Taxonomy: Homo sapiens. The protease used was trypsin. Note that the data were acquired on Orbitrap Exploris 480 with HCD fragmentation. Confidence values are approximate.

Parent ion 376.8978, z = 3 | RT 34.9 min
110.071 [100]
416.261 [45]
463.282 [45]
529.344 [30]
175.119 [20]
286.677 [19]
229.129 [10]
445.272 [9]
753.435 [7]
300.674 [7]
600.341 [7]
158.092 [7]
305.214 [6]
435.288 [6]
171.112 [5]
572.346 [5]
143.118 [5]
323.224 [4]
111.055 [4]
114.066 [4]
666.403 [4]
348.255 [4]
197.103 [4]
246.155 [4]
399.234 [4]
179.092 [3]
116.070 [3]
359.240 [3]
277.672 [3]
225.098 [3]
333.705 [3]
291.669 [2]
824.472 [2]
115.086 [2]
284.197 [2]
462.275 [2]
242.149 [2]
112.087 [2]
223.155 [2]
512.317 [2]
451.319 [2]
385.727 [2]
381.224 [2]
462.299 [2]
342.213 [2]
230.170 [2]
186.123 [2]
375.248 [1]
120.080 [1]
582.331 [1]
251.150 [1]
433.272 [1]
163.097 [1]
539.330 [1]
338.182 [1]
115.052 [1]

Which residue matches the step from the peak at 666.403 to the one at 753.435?
The gap equals 87.032 and corresponds to serine (S), which has a residue mass of 87.032.

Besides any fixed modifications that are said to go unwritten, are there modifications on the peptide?
Yes, modified as follows: a TMTpro tag on the N-terminus.

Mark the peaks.
immonium H 110.071 | y4 416.261 | b2 463.282 | y5 529.344 | y1 175.119 | y2-NH3 229.129 | b2-H2O 445.272 | y7 753.435 | b3^2 300.674 | b3 600.341 | y1-NH3 158.092 | cleaved tag 305.214 | a2 435.288 | internal LG 171.112 | a3 572.346 | internal LG-CO 143.118 | y6 666.403 | a1 348.255 | internal SH-CO 197.103 | y2 246.155 | y4-NH3 399.234 | y3 359.240 | internal SH 225.098 | y6^2 333.705 | b3-H2O^2 291.669 | internal LGL 284.197 | internal GLA 242.149 | immonium R-NH3 112.087 | internal HL-CO 223.155 | y5-NH3 512.317 | b5^2 385.727 | y3-NH3 342.213 | b3-H2O 582.331 | internal HL 251.150 | internal SHL 338.182

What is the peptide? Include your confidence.
(+304.21)-ASHLGLAR (almost certain)

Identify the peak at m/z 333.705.
The peak at m/z 333.705 comes from y6^2, that is, the last 6 residues (HLGLAR), charge 2+.

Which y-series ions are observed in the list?
y1, y2, y3, y4, y5, y6 and y7.

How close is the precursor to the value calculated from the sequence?
Calculated m/z: 376.8985; error: -1.8 ppm.

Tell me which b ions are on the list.
b2, b3 and b5.